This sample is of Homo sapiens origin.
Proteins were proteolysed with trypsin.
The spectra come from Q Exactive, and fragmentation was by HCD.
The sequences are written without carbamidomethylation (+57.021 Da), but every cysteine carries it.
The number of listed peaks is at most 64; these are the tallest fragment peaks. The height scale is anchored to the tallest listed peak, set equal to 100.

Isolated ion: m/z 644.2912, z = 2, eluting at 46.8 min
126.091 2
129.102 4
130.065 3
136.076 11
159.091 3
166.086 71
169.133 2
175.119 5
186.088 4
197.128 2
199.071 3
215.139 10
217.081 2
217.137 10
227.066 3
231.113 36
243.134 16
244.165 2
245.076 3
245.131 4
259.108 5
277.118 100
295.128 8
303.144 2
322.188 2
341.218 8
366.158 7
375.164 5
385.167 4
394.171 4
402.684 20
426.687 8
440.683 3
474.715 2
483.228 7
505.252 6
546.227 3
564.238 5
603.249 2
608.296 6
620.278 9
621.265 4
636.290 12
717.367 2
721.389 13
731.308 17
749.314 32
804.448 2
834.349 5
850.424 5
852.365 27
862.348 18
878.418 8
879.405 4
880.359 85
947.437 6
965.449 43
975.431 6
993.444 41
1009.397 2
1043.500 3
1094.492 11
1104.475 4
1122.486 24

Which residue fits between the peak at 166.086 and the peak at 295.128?
The peaks are 129.042 apart, matching glutamate (E) with residue mass 129.043.

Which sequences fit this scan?
EDYRGQMIEF
Certainty: 0.99

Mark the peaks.
166.086 -> y1 | 295.128 -> y2 | 1043.500 -> y8 | 245.076 -> b2 | 564.238 -> b4 | 621.265 -> b5 | 749.314 -> b6 | 375.164 -> b6^2 | 880.359 -> b7 | 440.683 -> b7^2 | 993.444 -> b8 | 1122.486 -> b9 | 277.118 -> y2-H2O | 227.066 -> b2-H2O | 546.227 -> b4-H2O | 603.249 -> b5-H2O | 731.308 -> b6-H2O | 366.158 -> b6-H2O^2 | 862.348 -> b7-H2O | 975.431 -> b8-H2O | 1104.475 -> b9-H2O | 217.081 -> a2 | 852.365 -> a7 | 965.449 -> a8 | 1094.492 -> a9 | 186.088 -> int GQ | 215.139 -> int IE-CO | 217.137 -> int MI-CO | 243.134 -> int IE | 245.131 -> int MI | 505.252 -> int YRGQ | 136.076 -> immonium Y

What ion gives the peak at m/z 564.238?
mz=564.238; ion=b4; description=the first 4 residues (EDYR), charge 1+

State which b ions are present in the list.
b2, b4, b5, b6, b7, b8 and b9.